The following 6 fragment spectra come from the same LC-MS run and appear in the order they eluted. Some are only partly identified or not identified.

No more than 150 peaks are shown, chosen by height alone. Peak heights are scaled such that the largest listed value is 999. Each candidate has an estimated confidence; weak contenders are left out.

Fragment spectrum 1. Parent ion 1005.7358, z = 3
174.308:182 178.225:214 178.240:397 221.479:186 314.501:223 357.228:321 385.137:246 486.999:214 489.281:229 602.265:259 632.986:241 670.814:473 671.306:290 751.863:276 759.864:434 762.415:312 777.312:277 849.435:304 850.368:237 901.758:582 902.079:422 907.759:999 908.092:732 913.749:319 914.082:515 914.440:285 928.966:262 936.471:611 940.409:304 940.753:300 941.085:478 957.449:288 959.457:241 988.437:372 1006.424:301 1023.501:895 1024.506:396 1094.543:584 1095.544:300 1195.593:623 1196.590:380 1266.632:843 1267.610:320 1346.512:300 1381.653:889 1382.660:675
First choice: LSRHS(ph)DS(ph)GS(ph)DSKHDATASSSTTAAATAR (prob. 15%); alternatively LS(ph)RHS(ph)DSGS(ph)DSKHDATASSSTTAAATAR (prob. 15%); alternatively LSRHS(ph)DS(ph)GSDS(ph)KHDATASSSTTAAATAR (prob. 10%); alternatively LS(ph)RHSDS(ph)GS(ph)DSKHDATASSSTTAAATAR (prob. 10%)
Observed mass: 3014.186 Da
Peak identities, taking the likeliest candidate: 357.228 b3+ | 489.281 y5+ | 759.864 y16++ | 762.415 y8+ | 849.435 y9+ | 936.471 y10+ | 959.457 y20-H3PO4++ | 1023.501 y11+ | 1024.506 y11+ M+1 | 1094.543 y12+ | 1095.544 y12+ M+1 | 1195.593 y13+ | 1196.590 y13+ M+1 | 1266.632 y14+ | 1381.653 y15+ | 1382.660 y15+ M+1

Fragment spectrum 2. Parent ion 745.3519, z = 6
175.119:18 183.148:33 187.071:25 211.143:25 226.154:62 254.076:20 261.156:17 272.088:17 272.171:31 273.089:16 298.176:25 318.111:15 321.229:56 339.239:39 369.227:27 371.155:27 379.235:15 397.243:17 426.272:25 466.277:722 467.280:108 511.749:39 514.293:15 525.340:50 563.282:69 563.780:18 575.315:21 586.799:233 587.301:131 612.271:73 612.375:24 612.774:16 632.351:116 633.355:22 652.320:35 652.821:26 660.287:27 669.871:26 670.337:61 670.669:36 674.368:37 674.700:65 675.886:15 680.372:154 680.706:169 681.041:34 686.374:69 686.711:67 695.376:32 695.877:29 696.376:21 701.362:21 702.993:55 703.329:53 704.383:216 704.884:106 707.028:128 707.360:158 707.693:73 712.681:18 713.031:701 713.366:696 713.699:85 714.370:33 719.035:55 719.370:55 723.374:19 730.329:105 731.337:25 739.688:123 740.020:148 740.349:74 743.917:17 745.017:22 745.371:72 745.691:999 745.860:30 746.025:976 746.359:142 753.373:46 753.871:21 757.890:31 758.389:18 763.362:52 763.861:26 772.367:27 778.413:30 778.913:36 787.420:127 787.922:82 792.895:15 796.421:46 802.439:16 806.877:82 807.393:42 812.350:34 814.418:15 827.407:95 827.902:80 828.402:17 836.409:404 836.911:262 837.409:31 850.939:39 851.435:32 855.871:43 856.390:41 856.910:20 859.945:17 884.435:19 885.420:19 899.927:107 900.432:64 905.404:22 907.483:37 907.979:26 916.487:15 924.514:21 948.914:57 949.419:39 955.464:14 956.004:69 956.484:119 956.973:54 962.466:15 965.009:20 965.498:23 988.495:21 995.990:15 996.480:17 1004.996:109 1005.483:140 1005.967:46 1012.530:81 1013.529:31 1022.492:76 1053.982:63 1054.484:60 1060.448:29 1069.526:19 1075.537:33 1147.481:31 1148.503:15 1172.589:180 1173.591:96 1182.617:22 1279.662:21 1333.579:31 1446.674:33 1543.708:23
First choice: FC(cam)HRLNKPFMDYGDTVMHGLAFSPNAWLQNHAHWGRR (prob. 30%)
Observed mass: 4466.068 Da
Peak identities: 175.119 y1+ | 757.890 y12-NH3++ | 758.389 y12-NH3++ M+1 | 956.484 b7+ | 1182.617 b9-H2O+ | 1446.674 b11+

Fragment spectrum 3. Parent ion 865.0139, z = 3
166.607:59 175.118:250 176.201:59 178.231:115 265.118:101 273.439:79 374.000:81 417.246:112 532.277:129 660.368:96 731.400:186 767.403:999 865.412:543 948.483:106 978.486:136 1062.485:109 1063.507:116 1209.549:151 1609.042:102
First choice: YEDNKGSNDS(ph)IFDS(ph)EAKDLER selected as M+1 (prob. 25%); alternatively YEDNKGS(ph)NDSIFDS(ph)EAKDLER selected as M+1 (prob. 25%); alternatively YEDNKGS(ph)NDS(ph)IFDSEAKDLER selected as M+1 (prob. 20%); alternatively Y(ph)EDNKGSNDSIFDS(ph)EAKDLER selected as M+1 (prob. 10%)
Observed mass: 2592.020 Da (M+1 peak)
Peak identities, taking the likeliest candidate: 175.118 y1+ | 265.118 a2+ | 417.246 y3+ | 532.277 y4+ | 660.368 y5+ | 731.400 y6+

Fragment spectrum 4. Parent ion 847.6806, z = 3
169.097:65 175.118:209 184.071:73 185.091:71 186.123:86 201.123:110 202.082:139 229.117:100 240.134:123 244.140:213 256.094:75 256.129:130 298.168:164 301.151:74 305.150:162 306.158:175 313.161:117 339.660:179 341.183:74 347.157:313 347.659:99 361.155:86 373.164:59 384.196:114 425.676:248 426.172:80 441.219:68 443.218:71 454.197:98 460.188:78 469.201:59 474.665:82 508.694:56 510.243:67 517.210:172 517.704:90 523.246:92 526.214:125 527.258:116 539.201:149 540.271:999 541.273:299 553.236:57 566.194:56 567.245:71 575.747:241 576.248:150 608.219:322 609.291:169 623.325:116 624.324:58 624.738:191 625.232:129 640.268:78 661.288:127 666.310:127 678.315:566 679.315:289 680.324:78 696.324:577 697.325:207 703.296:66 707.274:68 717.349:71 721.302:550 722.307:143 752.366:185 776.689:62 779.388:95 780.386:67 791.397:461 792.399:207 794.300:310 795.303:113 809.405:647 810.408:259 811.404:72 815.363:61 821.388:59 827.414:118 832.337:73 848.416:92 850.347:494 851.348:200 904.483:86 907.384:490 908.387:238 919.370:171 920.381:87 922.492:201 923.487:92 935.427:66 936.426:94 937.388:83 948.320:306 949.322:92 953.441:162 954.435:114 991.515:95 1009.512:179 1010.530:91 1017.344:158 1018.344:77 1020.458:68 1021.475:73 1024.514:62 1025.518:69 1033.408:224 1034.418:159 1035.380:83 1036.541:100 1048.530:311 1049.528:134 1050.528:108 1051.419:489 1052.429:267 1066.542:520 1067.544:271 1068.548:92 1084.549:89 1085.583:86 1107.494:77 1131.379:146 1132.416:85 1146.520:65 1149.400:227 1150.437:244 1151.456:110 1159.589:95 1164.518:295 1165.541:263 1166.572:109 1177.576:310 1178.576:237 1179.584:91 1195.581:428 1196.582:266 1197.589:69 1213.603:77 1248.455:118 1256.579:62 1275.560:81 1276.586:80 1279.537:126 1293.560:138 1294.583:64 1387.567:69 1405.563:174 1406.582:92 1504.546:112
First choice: RSS(ph)AGS(ph)LESNVEGSIISS(ph)PHMR (prob. 80%); alternatively RS(ph)SAGS(ph)LESNVEGSIISS(ph)PHMR (prob. 15%)
Taxon: Mus musculus; Observed mass: 2540.020 Da
Peak identities, taking the likeliest candidate: 175.118 y1+ | 184.071 int(SN-H2O) | 201.123 int(SI) | 202.082 int(SN) | 229.117 int(VE) | 244.140 b2+ | 301.151 int(SNV) | 305.150 y5-H3PO4++ | 306.158 y2+ | 313.161 b3-H3PO4+ | 361.155 b7-H3PO4++ | 384.196 b4-H3PO4+ | 425.676 b8-H3PO4++ | 441.219 b5-H3PO4+ | 443.218 y3+ | 454.197 y7++ | 469.201 b9-H3PO4++ | 474.665 b8++ | 523.246 y4-NH3+ | 526.214 b10-H3PO4++ | 539.201 b5+ | 540.271 y4+ | 541.273 y4+ M+1 | 566.194 b10-H2O++ | 575.747 b11-H3PO4++ | 576.248 b11-H3PO4++ M+1 | 608.219 b6-H3PO4+ | 609.291 y5-H3PO4+ | 624.738 b11++ | 640.268 b12-H3PO4++ | 696.324 y6-H3PO4+ | 697.325 y6-H3PO4+ M+1 | 707.274 y5+ | 721.302 b7-H3PO4+ | 722.307 b7-H3PO4+ M+1 | 794.300 y6+ | 795.303 y6+ M+1 | 809.405 y7-H3PO4+ | 810.408 y7-H3PO4+ M+1 | 811.404 y7-H3PO4+ M+2 | 850.347 b8-H3PO4+ | 851.348 b8-H3PO4+ M+1 | 907.384 y7+ | 908.387 y7+ M+1 | 922.492 y8-H3PO4+ | 923.487 y8-H3PO4+ M+1 | 937.388 b9-H3PO4+ | 948.320 b8+ | 949.322 b8+ M+1 | 1009.512 y9-H3PO4+ | 1017.344 b9-H2O+ | 1018.344 b9-H2O+ M+1 | 1020.458 y8+ | 1051.419 b10-H3PO4+ | 1052.429 b10-H3PO4+ M+1 | 1066.542 y10-H3PO4+ | 1067.544 y10-H3PO4+ M+1 | 1068.548 y10-H3PO4+ M+2 | 1107.494 y9+ | 1131.379 b10-H2O+ | 1146.520 y10-H2O+ | 1149.400 b10+ | 1164.518 y10+ | 1195.581 y11-H3PO4+ | 1196.582 y11-H3PO4+ M+1 | 1197.589 y11-H3PO4+ M+2 | 1248.455 b11+ | 1275.560 y11-H2O+ | 1279.537 b12-H3PO4+ | 1293.560 y11+ | 1504.546 b14-NH3+

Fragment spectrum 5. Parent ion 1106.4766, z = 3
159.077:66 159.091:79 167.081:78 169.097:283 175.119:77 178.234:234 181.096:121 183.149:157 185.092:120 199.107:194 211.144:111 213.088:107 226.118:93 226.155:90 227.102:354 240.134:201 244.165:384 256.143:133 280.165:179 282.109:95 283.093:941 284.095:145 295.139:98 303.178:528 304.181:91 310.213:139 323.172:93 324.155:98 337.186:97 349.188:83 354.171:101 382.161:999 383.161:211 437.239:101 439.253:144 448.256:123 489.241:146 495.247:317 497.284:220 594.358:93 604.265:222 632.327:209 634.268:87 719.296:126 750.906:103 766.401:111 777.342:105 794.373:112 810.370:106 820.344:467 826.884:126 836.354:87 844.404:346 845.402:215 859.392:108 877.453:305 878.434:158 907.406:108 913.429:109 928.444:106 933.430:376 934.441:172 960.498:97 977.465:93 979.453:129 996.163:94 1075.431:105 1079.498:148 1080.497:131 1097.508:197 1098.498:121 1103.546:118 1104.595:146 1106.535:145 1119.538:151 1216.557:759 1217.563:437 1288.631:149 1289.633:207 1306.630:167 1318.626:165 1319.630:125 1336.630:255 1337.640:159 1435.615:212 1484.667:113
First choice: ETPEPLVEEGPQS(ph)PEGESQPWLTDDADQR selected as M+1 (prob. 35%); alternatively ETPEPLVEEGPQSPEGES(ph)QPWLTDDADQR selected as M+1 (prob. 30%); alternatively ET(ph)PEPLVEEGPQSPEGESQPWLTDDADQR selected as M+1 (prob. 25%)
Taxon: Mus musculus; Observed mass: 3316.408 Da (M+1 peak)
Peak identities, taking the likeliest candidate: 159.091 immonium W | 175.119 y1+ | 213.088 b2-H2O+ | 303.178 y2+ | 304.181 y2+ M+1 | 310.213 int(PLV) | 324.155 int(PEP) | 437.239 int(PEPL) | 439.253 int(EPLV) | 489.241 y4+ | 604.265 y5+ | 719.296 y6+ | 766.401 b7+ | 820.344 y7+ | 933.430 y8+ | 934.441 y8+ M+1 | 1216.557 y10+ | 1217.563 y10+ M+1 | 1306.630 b12+

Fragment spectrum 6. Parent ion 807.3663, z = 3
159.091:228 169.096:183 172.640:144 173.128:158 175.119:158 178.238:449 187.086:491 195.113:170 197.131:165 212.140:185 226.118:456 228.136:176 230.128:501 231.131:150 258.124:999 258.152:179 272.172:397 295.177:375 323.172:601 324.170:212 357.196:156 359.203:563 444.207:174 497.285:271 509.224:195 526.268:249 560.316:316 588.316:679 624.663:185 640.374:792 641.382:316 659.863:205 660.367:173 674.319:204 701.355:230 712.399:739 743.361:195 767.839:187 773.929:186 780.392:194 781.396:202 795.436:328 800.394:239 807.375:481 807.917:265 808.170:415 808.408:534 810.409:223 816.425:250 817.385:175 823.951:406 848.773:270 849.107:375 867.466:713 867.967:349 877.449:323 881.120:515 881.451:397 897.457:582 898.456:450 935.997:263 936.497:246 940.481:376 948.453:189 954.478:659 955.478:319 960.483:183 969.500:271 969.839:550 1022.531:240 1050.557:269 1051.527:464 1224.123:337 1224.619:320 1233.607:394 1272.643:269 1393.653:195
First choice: AWVSDIQEC(cam)LS(ph)PGPC(cam)PAISPR (prob. 90%); alternatively AWVS(ph)DIQEC(cam)LSPGPC(cam)PAISPR (prob. 5%)
Chemical formula: C101H159N28O35PS2; Matched intensity: 30%; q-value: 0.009; Taxon: Mus musculus; Observed mass: 2419.077 Da
Peak identities, taking the likeliest candidate: 159.091 immonium W | 175.119 y1+ | 228.136 y4-NH3++ | 230.128 a2+ | 231.131 a2+ M+1 | 258.124 b2+ | 272.172 y2+ | 357.196 b3+ | 359.203 y3+ | 444.207 int(SDIQ) | 526.268 y10++ | 640.374 y6+ | 641.382 y6+ M+1 | 800.394 b7+ | 897.457 y8+ | 898.456 y8+ M+1 | 954.478 y9+ | 955.478 y9+ M+1 | 1051.527 y10+ | 1393.653 y13-H3PO4+

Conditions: Sample from Mus musculus. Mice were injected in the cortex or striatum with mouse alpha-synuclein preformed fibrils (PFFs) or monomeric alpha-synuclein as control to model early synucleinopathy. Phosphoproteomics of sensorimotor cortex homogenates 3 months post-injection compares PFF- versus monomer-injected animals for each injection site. Conditions of this sample: strain: C57; material: sensorimotor cortex homogenate; treatment: alpha-synuclein preformed fibrils; time: 3 months post-injection; extract: phosphopeptide enrichment (PolyMAC). Digestion was done with trypsin. Setup: Orbitrap Fusion Lumos, HCD.